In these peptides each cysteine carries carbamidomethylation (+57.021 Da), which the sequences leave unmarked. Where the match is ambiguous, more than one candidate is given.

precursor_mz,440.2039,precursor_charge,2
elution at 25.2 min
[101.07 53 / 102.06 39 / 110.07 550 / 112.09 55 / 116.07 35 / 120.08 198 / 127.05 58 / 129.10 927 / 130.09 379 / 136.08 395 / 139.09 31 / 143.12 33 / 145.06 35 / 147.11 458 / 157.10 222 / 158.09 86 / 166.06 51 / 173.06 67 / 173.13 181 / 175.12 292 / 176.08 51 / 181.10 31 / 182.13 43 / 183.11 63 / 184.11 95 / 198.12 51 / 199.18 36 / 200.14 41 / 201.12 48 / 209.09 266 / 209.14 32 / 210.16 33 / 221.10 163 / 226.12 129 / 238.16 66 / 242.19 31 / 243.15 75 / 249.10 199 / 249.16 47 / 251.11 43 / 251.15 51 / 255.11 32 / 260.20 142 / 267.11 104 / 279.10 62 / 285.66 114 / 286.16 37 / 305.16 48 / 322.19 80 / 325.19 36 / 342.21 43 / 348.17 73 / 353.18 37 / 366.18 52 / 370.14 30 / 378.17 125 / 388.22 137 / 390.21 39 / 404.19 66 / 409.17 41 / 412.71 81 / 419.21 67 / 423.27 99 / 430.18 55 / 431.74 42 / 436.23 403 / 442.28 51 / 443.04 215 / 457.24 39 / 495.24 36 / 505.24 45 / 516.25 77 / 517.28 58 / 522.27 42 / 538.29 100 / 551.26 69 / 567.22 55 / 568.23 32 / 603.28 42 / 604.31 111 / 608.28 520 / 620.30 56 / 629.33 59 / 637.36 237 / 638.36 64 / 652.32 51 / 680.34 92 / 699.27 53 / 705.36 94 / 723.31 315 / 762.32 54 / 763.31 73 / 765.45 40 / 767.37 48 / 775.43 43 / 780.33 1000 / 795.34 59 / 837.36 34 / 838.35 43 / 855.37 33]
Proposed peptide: VGDGDNFR (confident)
Mods: none
Theoretical neutral mass: 878.3882 Da
Error: +5.7 ppm
Cleavages seen: 7 of 7
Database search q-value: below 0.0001
Protein: Probable endonuclease LCL3 (LCL3, Q5AKW3)
Protein's organism: Candida albicans
Observed mass: 878.393 Da
Order taken from the database: none
Annotation:
m/z 175.12: y1
m/z 322.19: y2
m/z 436.23: y3
m/z 551.26: y4
m/z 608.28: y5
m/z 723.31: y6
m/z 780.33: y7
m/z 157.10: b2
m/z 158.09: y1-NH3
m/z 305.16: y2-NH3
m/z 419.21: y3-NH3
m/z 762.32: y7-H2O
m/z 763.31: y7-NH3
m/z 139.09: b2-H2O
m/z 129.10: a2
m/z 112.09: Imm-R-NH3
m/z 120.08: Imm-F
Probably co-isolated: NKVDYLK, charge 2, m/z 440.25; its peaks: y1 147.11, b2 243.15, y2 260.20, b3 342.21, b4 457.24, y4 538.29, b5 620.30, y5 637.36

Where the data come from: This sample is of Candida albicans origin. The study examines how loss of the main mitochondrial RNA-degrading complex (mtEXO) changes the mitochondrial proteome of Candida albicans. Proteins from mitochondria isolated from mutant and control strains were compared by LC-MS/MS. Sample conditions: material: isolated mitochondria; extract: FASP trypsin digest. Cleavage enzyme: trypsin. Note that the data were acquired on LTQ Orbitrap Elite with HCD fragmentation.